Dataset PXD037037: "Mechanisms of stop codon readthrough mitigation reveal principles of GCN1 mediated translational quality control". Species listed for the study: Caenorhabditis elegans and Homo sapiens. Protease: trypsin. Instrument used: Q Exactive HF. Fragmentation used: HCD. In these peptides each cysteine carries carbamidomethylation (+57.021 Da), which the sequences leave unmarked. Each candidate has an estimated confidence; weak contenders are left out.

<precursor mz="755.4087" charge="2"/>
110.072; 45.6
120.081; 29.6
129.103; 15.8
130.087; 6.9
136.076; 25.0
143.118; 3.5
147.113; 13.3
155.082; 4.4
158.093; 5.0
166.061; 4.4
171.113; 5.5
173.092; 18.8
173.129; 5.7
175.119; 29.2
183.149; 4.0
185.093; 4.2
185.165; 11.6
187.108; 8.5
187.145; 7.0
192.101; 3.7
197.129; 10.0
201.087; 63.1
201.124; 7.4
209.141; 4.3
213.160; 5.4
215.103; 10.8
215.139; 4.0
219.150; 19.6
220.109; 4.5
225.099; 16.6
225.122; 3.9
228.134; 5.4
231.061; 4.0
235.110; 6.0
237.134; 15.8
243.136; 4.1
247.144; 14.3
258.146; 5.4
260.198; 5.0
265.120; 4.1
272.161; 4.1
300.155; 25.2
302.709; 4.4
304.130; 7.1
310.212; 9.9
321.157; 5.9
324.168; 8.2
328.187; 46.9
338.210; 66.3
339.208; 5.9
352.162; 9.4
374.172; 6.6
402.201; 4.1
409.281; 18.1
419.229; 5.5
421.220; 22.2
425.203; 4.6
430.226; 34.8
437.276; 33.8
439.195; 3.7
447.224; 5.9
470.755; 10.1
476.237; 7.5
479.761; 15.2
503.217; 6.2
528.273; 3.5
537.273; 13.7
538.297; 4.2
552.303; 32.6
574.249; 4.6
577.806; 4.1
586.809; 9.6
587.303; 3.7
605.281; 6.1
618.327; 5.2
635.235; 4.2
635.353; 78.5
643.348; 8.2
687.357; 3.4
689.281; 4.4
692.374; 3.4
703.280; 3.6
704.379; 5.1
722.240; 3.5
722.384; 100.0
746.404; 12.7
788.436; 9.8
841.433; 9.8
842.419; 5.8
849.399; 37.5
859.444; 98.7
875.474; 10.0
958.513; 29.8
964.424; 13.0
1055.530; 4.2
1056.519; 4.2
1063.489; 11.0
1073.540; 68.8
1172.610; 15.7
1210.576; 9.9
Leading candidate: [Gln->pyro-Glu]-QILVDVHSPSIYR [high, 99%]
Modified residues: cyclisation to pyroglutamate on the N-terminus | Chemical formula: C69H108N18O20 | Bond coverage: 9 of 12 | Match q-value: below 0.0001 | Protein match: Peptidase_M13_N domain-containing protein (nep-17, O45569) | Protein's organism: Caenorhabditis elegans | Order not fixed by the main ion series: Q1-I2, S10-Y12
Ions assigned:
722.38: y6
859.44: y7
635.35: y5
1073.54: y9
338.21: b3
328.19: internal LVD
110.07: immonium H
430.23: y7^2+
437.28: b4
552.30: b5
958.51: y8
175.12: y1
136.08: immonium Y
421.22: y7-H2O^2+
409.28: a4
225.10: internal HS
237.13: internal VH
479.76: y8^2+
537.27: y9^2+
746.40: p-H2O^2+
185.17: internal LV-CO
215.10: internal VD
470.76: y8-H2O^2+
197.13: a2
310.21: a3
841.43: y7-H2O
788.44: b7
352.16: internal DVH
187.11: internal VD-CO
643.35: y11^2+
324.17: internal VHS
201.12: internal SI
321.16: y2-NH3
842.42: y7-NH3
173.13: internal SI-CO
213.16: internal LV
618.33: y5-NH3
704.38: y6-H2O
158.09: y1-NH3
209.14: internal VH-CO
538.30: y4
185.09: internal SP
1056.52: y9-NH3
1055.53: y9-H2O
225.12: b2
439.20: internal DVHS
528.27: y9-H2O^2+
Further peaks fit a co-eluting peptide: AEVFVDPFEEAEK (2+, m/z 755.36): y1 147.11, b2 201.09, b3 300.16, b4 447.22, y4 476.24, y5 605.28, y7 849.40, y8 964.42